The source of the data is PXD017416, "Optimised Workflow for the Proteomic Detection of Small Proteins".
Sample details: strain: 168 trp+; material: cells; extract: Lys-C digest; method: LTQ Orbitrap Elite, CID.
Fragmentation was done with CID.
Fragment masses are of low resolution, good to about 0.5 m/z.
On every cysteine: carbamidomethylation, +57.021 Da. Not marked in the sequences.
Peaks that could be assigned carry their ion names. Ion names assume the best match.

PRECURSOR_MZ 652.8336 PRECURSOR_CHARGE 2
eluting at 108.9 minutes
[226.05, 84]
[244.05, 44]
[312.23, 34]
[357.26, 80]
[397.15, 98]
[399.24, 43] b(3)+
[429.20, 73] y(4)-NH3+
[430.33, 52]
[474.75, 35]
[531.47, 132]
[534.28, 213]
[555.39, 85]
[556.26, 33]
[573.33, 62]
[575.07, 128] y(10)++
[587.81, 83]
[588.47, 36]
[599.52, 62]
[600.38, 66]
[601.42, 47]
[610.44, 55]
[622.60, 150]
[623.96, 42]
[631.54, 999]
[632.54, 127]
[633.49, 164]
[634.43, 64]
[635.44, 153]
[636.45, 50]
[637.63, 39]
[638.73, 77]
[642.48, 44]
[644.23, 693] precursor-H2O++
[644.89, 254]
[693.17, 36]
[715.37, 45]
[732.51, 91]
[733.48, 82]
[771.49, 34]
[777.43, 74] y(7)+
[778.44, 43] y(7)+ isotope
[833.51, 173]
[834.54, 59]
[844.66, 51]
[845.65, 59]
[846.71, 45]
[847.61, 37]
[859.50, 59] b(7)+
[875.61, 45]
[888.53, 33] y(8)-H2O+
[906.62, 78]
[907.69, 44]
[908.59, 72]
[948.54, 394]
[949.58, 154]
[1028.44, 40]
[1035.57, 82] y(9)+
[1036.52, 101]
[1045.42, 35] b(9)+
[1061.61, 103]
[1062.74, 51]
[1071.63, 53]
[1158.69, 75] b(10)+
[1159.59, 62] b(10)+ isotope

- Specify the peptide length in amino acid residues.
  A total of 11 residues.

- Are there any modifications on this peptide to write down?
  Yes (carbamylation on the N-terminus).

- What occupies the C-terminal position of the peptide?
  Lysine, i.e. K.

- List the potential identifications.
  [Carbamyl]-LIEEDDTSVLK (fairly confident)

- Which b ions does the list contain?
  b3, b7, b9 and b10.